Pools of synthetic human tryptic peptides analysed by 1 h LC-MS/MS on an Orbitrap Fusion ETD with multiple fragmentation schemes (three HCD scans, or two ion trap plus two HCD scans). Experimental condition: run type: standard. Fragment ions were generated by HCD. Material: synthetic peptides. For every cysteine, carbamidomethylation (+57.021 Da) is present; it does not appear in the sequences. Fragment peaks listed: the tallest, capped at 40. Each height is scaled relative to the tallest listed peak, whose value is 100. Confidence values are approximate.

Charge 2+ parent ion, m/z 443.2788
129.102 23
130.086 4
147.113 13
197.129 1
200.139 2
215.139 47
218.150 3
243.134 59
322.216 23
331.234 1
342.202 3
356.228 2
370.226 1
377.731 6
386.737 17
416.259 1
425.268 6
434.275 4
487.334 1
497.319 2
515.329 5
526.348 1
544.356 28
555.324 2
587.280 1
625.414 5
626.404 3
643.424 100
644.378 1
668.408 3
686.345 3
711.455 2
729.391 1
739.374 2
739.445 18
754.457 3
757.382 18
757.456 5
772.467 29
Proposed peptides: {"LEVGRLAK": "99%"}
Monoisotopic mass: 884.5444 Da
Explained intensity: 88%
Precursor neutral mass: 884.543 Da
Annotation: y6 = 643.424; b2 = 243.134; a2 = 215.139; y7 = 772.467; y5 = 544.356; y1-H2O = 129.102; y6^2 = 322.216; b7 = 739.445; y7^2 = 386.737; y1 = 147.113; y7-H2O^2 = 377.731; y1-NH3 = 130.086; precursor-H2O^2 = 434.275; y7-H2O = 754.457; b6 = 668.408; b3 = 342.202; y6-NH3 = 626.404; y2 = 218.150; y2-H2O = 200.139; b5 = 555.324; a7 = 711.455; y3 = 331.234; y4 = 487.334; b7^2 = 370.226